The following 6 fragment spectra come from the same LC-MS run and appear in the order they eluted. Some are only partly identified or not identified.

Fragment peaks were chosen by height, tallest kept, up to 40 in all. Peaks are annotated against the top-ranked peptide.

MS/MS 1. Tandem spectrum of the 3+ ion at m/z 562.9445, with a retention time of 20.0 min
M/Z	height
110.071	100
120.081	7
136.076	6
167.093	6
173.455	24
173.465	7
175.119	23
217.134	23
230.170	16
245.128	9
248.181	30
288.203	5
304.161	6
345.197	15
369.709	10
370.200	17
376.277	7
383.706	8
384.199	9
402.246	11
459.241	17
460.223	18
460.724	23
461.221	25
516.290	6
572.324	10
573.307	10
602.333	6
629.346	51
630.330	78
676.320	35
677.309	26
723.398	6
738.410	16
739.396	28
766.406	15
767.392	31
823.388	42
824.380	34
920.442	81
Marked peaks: 175.119 y1, 288.203 y2, 402.246 y3, 516.290 y4, 676.320 y5, 823.388 y6, 920.442 y7, 460.724 y7^2+, 345.197 b1, 460.223 b2, 573.307 b3, 630.330 b4, 767.392 b5, 384.199 b5^2+, 602.333 a4, 739.396 a5, 217.134 int PF-28, 245.128 int PF, 110.071 immonium H, 120.081 immonium F, 230.170 whole tag, 461.221 y7^2+ iso1
Match: (+229.16)-N(+0.98)DLGHPFC(+57.02)NNLR
Estimated probability: 99%
Precursor mass error: -1.8 ppm | Bonds covered: 11 of 11 | Measured neutral mass: 1685.812 Da

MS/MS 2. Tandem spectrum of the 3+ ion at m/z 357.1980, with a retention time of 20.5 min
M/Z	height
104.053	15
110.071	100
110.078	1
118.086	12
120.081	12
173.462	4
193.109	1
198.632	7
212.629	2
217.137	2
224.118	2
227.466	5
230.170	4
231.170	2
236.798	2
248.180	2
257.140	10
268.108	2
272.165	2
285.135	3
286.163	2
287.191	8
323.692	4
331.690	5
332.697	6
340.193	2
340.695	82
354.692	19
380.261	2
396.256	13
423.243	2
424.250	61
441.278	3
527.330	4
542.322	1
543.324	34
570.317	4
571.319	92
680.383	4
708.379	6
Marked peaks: 118.086 y1, 231.170 y2, 287.191 b1, 424.250 b2, 212.629 b2^2+, 571.319 b3, 286.163 b3^2+, 708.379 b4, 354.692 b4^2+, 396.256 a2, 543.324 a3, 680.383 a4, 257.140 int HF-28, 285.135 int HF, 104.053 immonium M, 110.071 immonium H, 120.081 immonium F, 230.170 whole tag
Match: (+229.16)-GHFHMIV
Estimated probability: 98%
Precursor mass error: -1.9 ppm | Bonds covered: 6 of 6 | Measured neutral mass: 1068.572 Da

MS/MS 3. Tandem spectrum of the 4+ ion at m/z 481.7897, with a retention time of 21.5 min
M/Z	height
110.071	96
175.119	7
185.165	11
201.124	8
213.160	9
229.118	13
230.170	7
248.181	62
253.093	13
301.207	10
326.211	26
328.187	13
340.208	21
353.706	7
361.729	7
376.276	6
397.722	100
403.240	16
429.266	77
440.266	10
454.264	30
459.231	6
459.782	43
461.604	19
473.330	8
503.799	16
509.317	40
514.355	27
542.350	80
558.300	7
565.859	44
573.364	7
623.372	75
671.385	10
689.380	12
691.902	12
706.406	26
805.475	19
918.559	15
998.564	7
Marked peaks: none
Match: unassigned
Measured neutral mass: 1923.130 Da

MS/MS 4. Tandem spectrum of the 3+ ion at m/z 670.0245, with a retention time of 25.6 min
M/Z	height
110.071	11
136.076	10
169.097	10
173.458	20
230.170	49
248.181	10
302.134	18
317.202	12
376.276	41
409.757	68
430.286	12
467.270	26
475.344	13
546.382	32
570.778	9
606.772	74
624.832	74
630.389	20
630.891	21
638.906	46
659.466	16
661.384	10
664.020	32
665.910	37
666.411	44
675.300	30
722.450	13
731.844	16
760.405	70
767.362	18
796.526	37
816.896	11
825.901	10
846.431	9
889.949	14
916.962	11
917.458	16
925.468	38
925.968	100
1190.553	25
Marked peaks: none
Match: unknown
Measured neutral mass: 2007.052 Da

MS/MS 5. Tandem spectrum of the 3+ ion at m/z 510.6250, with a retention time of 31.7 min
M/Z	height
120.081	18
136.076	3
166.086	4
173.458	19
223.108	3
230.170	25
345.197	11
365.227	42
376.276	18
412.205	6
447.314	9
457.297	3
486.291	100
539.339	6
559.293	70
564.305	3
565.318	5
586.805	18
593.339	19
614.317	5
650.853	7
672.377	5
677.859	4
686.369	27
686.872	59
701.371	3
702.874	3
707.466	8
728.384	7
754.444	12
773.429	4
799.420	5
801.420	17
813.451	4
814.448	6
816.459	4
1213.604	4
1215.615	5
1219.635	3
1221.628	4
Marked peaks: 376.276 y1, 447.314 y2, 707.466 y4, 486.291 y6^2+, 593.339 y8^2+, 345.197 b1, 559.293 b3, 672.377 b4, 120.081 immonium F, 230.170 whole tag
Match: (+229.16)-DVDLEFLAK(+229.16) plus a sodium ion in place of a proton (+21.982 Da), site not determined
Estimated probability: 90%
Measured neutral mass: 1528.853 Da

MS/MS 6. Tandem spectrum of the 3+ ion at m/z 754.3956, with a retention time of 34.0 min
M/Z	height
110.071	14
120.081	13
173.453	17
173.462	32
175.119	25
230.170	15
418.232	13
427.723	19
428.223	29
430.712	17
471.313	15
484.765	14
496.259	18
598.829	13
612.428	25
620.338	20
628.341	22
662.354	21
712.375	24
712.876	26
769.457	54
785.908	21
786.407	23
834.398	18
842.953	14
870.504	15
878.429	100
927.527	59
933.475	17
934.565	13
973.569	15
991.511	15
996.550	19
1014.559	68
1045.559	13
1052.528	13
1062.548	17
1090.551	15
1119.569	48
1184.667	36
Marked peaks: 175.119 y1, 628.341 b3, 427.723 b5^2+, 110.071 immonium H, 120.081 immonium F, 230.170 whole tag
Match: (+229.16)-FNHPEIVQLVSELEAER + a sodium ion in place of a proton (+21.982 Da) (site open)
Estimated probability: 20%
Lower-ranked matches: (+229.16)-DRPAM(+15.99)QLYQPGARSRNR (20%)
Different peptides fit this precursor.
Measured neutral mass: 2260.165 Da

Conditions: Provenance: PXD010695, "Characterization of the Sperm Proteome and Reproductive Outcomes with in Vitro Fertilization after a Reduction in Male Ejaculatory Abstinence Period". Sample origin: Homo sapiens. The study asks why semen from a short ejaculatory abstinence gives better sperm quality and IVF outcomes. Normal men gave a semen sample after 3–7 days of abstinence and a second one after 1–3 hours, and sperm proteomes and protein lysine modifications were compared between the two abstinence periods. The sample: material: sperm from semen; clinical group: normal. Digested with trypsin. Instrument: Orbitrap Fusion (fragmentation by HCD).